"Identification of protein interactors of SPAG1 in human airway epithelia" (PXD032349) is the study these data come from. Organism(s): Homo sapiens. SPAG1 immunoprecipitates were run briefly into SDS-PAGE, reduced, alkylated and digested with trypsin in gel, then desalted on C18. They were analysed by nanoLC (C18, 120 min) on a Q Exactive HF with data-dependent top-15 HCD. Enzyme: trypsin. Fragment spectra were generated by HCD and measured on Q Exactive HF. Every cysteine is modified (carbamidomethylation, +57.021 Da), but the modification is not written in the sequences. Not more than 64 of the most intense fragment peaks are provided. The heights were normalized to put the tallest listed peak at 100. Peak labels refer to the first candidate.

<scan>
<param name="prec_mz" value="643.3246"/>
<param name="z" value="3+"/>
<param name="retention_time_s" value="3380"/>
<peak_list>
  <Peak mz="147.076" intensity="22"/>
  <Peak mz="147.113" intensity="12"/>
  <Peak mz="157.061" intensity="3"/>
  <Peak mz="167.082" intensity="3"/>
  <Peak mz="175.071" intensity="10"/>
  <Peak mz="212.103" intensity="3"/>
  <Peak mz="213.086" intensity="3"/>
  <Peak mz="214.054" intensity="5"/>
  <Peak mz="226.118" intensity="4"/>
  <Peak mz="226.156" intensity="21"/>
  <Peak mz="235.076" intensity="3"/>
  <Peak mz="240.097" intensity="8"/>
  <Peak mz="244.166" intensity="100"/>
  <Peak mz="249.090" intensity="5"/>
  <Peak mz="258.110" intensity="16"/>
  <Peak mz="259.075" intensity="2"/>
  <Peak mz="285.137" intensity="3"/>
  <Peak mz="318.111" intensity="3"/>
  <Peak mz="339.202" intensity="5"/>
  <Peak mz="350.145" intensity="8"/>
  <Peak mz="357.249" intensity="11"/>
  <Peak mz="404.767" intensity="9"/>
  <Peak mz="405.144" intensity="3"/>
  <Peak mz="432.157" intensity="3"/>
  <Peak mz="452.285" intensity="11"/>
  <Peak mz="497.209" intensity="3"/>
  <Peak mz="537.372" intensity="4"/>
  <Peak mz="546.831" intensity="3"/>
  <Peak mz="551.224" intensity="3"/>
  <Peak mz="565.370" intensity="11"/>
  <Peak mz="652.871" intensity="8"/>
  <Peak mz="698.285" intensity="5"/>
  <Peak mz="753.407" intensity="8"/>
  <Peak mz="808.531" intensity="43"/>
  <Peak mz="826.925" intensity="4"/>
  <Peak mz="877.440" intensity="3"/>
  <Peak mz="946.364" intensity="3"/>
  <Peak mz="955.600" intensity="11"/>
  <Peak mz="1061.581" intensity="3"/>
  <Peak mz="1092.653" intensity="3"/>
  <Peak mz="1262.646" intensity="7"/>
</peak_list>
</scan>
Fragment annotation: 147.113 is y1, 244.166 is y2, 357.249 is y3, 808.531 is y7, 404.767 is y7++, 955.600 is y8, 1092.653 is y9, 546.831 is y9++, 652.871 is y11++, 753.407 is y13++, 826.925 is y14++, 175.071 is b2, 226.156 is y2-H2O, 157.061 is b2-H2O, 258.110 is b3-H2O, 405.144 is b4-H2O, 147.076 is a2, 212.103 is internal NP, 213.086 is internal PD, 226.118 is internal PQ, 235.076 is internal M[+15.9949]S, 249.090 is internal TM[+15.9949], 339.202 is internal PQL, 350.145 is internal PDH, 452.285 is internal PQLL, 565.370 is internal PQLLL
Possible identities:
1) SSTM[+15.9949]SNPDHFPQLLLPK - 0.99
Mods: oxidation on M4 | Theoretical neutral mass: 1926.9509 Da | Bonds covered: 10 of 16 | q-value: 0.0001 | Neutral mass: 1926.952 Da